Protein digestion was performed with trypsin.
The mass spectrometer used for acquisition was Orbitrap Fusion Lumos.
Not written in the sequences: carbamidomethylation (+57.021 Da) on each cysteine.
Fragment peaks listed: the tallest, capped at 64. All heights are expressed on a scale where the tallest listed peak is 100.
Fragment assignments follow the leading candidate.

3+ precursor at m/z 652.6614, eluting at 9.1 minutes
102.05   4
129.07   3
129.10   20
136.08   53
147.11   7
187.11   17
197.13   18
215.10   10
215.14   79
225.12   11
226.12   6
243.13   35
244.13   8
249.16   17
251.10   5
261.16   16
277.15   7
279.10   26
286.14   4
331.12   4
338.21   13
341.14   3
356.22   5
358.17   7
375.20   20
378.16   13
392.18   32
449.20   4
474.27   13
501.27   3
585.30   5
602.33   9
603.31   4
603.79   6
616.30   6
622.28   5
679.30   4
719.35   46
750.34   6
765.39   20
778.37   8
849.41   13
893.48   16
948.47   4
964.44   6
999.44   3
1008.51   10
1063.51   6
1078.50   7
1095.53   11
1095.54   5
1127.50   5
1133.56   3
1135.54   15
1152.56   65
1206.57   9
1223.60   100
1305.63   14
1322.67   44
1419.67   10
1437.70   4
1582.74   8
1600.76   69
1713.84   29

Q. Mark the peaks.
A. y1 +K = 147.11, y2 +N = 261.16, y3 +N = 375.20, y4 +V = 474.27, y5 +Q = 602.33, y6 +Y = 765.39, y7 +K = 893.48, y8 +D = 1008.51, y9 +S = 1095.54, y10 +G = 1152.56, y11 +A = 1223.60, y12 +V = 1322.67, y13 +D = 1437.70, y13++ = 719.35, y14 +Y = 1600.76, y15 +L = 1713.84, b2 +EL = 243.13, b3 +L = 356.22, b9 = 948.47, y1-H2O = 129.10, y2-NH3 = 244.13, y3-NH3 = 358.17, y5-NH3 = 585.30, y10-NH3 = 1135.54, y11-NH3 = 1206.57, y11-NH3++ = 603.79, y12-NH3 = 1305.63, y13-H2O = 1419.67, y14-H2O = 1582.74, b2-H2O = 225.12, b3-H2O = 338.21, b4-H2O = 501.27, b5-H2O = 616.30, a1 = 102.05, a2 = 215.14, int. AG = 129.07, int. DV-CO = 187.11, int. DV = 215.10, int. LY-CO = 249.16, int. YD-CO = 251.10, int. LY = 277.15, int. YD = 279.10, int. DVA = 286.14, int. AGSD = 331.12, int. YDV = 378.16, int. LYD = 392.18, int. YDVA = 449.20, imm Y = 136.08

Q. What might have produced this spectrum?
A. ELLYDVAGSDKYQVNNK
Match confidence: 99%

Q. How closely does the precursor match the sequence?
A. Theory gives m/z 652.6618; the error is then -0.6 ppm.

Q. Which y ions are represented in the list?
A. y1, y2, y3, y4, y5, y6, y7, y8, y9, y10, y11, y12, y13, y14 and y15.

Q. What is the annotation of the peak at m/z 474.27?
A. The peak at m/z 474.27 is the ion y4, which here means the last 4 residues (VNNK), charge 1+.